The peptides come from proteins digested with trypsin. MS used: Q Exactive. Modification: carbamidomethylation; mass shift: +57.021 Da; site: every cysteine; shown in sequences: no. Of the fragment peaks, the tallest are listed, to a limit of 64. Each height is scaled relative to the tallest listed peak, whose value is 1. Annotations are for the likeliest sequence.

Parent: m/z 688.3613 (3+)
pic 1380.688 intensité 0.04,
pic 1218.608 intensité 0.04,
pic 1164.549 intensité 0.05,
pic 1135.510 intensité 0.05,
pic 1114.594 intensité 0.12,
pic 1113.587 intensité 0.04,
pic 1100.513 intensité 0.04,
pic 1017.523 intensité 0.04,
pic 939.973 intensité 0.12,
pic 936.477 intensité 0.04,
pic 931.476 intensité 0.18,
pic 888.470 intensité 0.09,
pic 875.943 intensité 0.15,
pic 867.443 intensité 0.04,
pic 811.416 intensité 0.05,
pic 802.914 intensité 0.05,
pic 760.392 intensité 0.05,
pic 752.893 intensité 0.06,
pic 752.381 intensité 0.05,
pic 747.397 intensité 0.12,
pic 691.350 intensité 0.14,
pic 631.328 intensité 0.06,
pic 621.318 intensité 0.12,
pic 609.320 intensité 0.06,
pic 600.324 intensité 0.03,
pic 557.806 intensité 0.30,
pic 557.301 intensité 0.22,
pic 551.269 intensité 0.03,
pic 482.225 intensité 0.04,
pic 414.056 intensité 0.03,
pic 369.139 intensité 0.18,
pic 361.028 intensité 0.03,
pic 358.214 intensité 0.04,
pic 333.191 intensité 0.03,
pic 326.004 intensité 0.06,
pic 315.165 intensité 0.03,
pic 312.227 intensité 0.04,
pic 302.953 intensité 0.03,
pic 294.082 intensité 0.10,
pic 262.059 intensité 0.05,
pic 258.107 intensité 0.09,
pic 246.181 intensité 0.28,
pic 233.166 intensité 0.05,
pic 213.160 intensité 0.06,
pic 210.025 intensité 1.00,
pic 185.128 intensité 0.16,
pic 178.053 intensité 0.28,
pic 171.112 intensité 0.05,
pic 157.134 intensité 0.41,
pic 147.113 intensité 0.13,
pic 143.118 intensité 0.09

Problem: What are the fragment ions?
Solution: 147.11 is y1, 157.13 is a2, 185.13 is b2, 246.18 is y2, 557.30 is y10-NH3++, 557.81 is y10-NH3++ 13C, 600.32 is y11-H2O++, 609.32 is y11++, 747.40 is y13++, 760.39 is y7, 802.91 is y14-NH3++, 811.42 is y14++, 867.44 is y15-NH3++, 875.94 is y15++, 888.47 is y8, 931.48 is y16-NH3++, 939.97 is y16++, 1017.52 is y9, 1113.59 is y10-NH3, 1380.69 is y12

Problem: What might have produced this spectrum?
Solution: ALQEQLYSLEKENGVDVK
Posterior probability: 99%

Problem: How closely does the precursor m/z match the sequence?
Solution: Error +1.9 ppm vs. calculated m/z 688.3600.